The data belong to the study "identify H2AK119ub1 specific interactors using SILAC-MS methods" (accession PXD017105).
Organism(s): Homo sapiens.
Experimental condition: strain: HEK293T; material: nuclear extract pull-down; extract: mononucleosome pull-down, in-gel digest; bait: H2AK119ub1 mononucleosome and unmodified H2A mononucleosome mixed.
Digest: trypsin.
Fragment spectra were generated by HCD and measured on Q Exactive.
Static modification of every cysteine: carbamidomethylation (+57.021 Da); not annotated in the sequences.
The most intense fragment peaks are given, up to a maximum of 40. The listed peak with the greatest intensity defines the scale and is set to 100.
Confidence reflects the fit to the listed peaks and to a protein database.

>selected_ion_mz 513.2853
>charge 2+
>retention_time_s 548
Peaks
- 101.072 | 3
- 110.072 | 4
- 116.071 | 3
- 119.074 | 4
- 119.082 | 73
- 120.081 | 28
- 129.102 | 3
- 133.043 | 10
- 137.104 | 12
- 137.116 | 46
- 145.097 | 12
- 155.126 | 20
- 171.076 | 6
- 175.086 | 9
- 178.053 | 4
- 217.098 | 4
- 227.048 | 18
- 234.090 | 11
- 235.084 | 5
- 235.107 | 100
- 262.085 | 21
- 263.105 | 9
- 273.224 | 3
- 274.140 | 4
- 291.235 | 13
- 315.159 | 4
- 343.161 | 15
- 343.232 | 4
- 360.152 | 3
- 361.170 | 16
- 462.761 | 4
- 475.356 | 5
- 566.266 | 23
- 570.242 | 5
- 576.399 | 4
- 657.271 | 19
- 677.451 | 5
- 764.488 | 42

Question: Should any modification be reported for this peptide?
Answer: Yes, modified as follows: a heavy SILAC label on K8 and a heavy SILAC label on K9.

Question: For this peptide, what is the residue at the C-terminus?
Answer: K, that is, lysine.

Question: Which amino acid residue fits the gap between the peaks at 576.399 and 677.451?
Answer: The observed gap, 101.052, agrees with the residue mass of threonine (T), 101.048.

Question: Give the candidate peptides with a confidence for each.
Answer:
- TCSTTALK[Label:13C(6)15N(2)]K[Label:13C(6)15N(2)], secure, 99%

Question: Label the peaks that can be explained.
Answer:
  133.043 imm C(cam)
  137.116 y(1)-H2O
  155.126 y(1)
  234.090 a(2)
  262.085 b(2)
  273.224 y(2)-H2O
  274.140 int TTA
  291.235 y(2)
  361.170 int STTA
  462.761 y(8)++
  475.356 y(4)
  576.399 y(5)
  677.451 y(6)
  764.488 y(7)

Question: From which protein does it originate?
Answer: Heterochromatin protein 1-binding protein 3 (HP1BP3, Q5SSJ5), residues 358 to 366.

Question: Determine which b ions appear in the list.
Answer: b2.

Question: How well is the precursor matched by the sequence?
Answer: m/z calculated: 513.2852. Resulting error: +0.3 ppm.

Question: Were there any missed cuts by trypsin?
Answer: There are none.